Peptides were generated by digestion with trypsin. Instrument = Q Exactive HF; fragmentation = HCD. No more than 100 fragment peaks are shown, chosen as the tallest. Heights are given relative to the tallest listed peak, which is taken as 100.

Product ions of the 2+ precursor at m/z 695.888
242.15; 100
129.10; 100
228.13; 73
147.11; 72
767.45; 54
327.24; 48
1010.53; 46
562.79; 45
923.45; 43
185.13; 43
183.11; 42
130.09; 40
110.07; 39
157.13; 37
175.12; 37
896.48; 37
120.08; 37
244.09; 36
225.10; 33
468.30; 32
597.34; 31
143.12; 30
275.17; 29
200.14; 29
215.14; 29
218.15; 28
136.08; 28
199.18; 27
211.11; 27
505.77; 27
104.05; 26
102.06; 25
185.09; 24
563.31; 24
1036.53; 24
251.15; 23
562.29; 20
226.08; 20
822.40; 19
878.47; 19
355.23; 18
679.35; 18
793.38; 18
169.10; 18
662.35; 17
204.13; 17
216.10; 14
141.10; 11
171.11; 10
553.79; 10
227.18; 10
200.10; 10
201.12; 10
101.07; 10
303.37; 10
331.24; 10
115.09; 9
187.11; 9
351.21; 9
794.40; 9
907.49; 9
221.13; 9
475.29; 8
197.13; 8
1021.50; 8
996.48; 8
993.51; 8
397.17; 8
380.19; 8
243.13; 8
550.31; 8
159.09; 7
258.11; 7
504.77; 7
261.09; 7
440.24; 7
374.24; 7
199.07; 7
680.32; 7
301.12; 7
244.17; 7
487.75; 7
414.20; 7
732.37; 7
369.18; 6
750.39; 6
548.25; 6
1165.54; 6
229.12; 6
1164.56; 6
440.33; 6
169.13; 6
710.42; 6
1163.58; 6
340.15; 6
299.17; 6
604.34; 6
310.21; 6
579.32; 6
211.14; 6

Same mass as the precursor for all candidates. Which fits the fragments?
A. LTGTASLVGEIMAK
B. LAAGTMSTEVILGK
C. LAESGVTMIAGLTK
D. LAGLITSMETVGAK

D, namely LAGLITSMETVGAK.

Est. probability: 99%
Labelled peaks:
mz,ion
242.15,b(3)
129.10,y(1)-H2O
228.13,internal VGA
147.11,y(1)
327.24,a(4)
923.45,y(9)
185.13,b(2)
130.09,y(1)-NH3
157.13,a(2)
275.17,y(3)
200.14,y(2)-H2O
218.15,y(2)
104.05,imm(M)
102.06,imm(E)
1036.53,y(10)
822.40,y(8)
355.23,b(4)
201.12,y(2)-NH3
475.29,y(5)
374.24,y(4)
604.34,y(6)